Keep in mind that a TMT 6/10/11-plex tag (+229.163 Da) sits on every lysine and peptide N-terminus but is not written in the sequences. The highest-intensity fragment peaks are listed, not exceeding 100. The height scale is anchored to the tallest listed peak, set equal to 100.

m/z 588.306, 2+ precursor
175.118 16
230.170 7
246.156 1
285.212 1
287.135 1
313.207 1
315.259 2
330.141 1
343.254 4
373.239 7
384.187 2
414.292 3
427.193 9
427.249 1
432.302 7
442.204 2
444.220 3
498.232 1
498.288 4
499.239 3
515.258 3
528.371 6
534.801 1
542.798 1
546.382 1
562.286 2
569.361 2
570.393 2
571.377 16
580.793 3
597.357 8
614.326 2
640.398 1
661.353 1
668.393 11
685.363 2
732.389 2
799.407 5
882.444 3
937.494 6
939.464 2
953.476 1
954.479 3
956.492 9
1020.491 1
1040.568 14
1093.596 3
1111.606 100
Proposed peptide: M(+15.99)NAVAPGDR, 99%
Formula: C45[13C]4H83N14[15N]O16S | Matched intensity: 29% | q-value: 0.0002 | Organism: Canis lupus | Order taken from the database: P6-D8
Identified fragments: 175.12 [y(1)+] | 230.17 [whole tag] | 330.14 [y(3)-NH3+] | 427.19 [y(4)-NH3+] | 427.25 [b(2)-CH4SO+] | 444.22 [y(4)+] | 498.23 [y(5)-NH3+] | 498.29 [b(3)-CH4SO+] | 515.26 [y(5)+] | 562.29 [b(3)+] | 597.36 [b(4)-CH4SO+] | 614.33 [y(6)+] | 661.35 [b(4)+] | 668.39 [b(5)-CH4SO+] | 685.36 [y(7)+] | 732.39 [b(5)+] | 799.41 [y(8)+] | 937.49 [b(8)-CH4SO+]

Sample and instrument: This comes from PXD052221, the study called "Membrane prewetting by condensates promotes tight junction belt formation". Sample from Canis lupus familiaris. Sample conditions: strain: MDCK-II. Digestion protease: trypsin. Instrument = Orbitrap Fusion Lumos.